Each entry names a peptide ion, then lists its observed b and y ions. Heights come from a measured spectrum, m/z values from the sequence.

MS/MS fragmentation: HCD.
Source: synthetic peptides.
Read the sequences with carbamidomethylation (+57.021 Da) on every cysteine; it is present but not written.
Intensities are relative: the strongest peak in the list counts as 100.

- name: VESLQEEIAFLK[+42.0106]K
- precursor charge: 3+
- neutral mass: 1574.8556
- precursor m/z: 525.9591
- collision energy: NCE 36
(147.1128) 21 = y1
(229.1183) 27 = b2
(316.1503) 23 = b3
(317.2183) 95 = y2
(429.2344) 6 = b4
(430.3024) 78 = y3
(557.2930) 10 = b5
(577.3708) 86 = y4
(648.4079) 100 = y5
(686.3356) 17 = b6
(761.4920) 23 = y6
(815.3781) 16 = b7
//

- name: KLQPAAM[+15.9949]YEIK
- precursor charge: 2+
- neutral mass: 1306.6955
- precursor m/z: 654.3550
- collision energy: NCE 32
(147.1128) 21 = y1
(242.1863) 15 = b2
(260.1969) 25 = y2
(370.2449) 44 = b3
(378.7073) 5 = b7++
(389.2395) 3 = y3
(421.2098) 2 = y7++
(469.7362) 7 = y8++
(524.7603) 29 = b9++
(533.7655) 3 = y9++
(538.3348) 3 = b5
(552.3028) 9 = y4
(609.3719) 4 = b6
(699.3382) 6 = y5
(756.4073) 7 = b7
(770.3753) 7 = y6
(841.4124) 8 = y7
(919.4706) 4 = b8
(938.4652) 100 = y8
(1048.5132) 18 = b9
(1066.5238) 12 = y9
(1161.5973) 6 = b10
(1179.6078) 14 = y10
//

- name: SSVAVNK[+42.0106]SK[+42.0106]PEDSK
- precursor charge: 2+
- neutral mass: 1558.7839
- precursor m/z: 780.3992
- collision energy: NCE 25
(147.1128) 2 = y1
(175.0713) 2 = b2
(234.1448) 11 = y2
(274.1397) 15 = b3
(345.1768) 34 = b4
(349.1718) 7 = y3
(408.2165) 2 = b8++
(444.2453) 16 = b5
(478.2144) 2 = y4
(558.2882) 4 = b6
(558.7802) 10 = y9++
(575.2672) 100 = y5
(608.3144) 10 = y10++
(643.8329) 16 = y11++
(693.3672) 12 = y12++
(728.3937) 13 = b7
(736.8832) 1 = y13++
(745.3727) 18 = y6
(815.4258) 4 = b8
(832.4047) 42 = y7
(985.5313) 14 = b9
(1002.5102) 18 = y8
(1116.5531) 64 = y9
(1211.6266) 2 = b11
(1215.6216) 24 = y10
(1286.6587) 13 = y11
(1326.6536) 2 = b12
//

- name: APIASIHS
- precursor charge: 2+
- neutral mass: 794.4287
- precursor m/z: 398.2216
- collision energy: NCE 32
(169.0972) 45 = b2
(243.1088) 100 = y2
(282.1812) 14 = b3
(356.1928) 11 = y3
(362.7030) 34 = y7++
(443.2249) 14 = y4
(514.2620) 78 = y5
(627.3461) 46 = y6
//

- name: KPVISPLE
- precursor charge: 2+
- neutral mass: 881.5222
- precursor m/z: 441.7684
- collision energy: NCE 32
(148.0604) 67 = y1
(226.1550) 4 = b2
(261.1445) 8 = y2
(263.1734) 2 = b5++
(311.6998) 4 = b6++
(325.2234) 7 = b3
(358.1973) 7 = y3
(438.3075) 18 = b4
(445.2293) 6 = y4
(525.3395) 100 = b5
(622.3923) 18 = b6
(735.4763) 29 = b7
//

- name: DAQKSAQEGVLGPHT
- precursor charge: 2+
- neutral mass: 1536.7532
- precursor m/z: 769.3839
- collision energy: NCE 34
(187.0713) 55 = b2
(257.1244) 50 = y2
(315.1299) 39 = b3
(354.1772) 58 = y3
(411.1987) 100 = y4
(443.2249) 10 = b4
(458.2120) 3 = b9++
(507.7462) 2 = b10++
(524.2827) 61 = y5
(530.2569) 24 = b5
(601.2940) 11 = b6
(612.3226) 31 = y12++
(623.3511) 9 = y6
(641.3253) 1 = b13++
(676.3519) 5 = y13++
(680.3726) 36 = y7
(709.8548) 7 = b14++
(711.8704) 8 = y14++
(729.3526) 5 = b7
(809.4152) 25 = y8
(858.3952) 3 = b8
(915.4166) 4 = b9
(937.4738) 11 = y9
(1008.5109) 33 = y10
(1014.4850) 5 = b10
(1095.5430) 72 = y11
(1127.5691) 4 = b11
(1184.5906) 5 = b12
(1223.6378) 20 = y12
//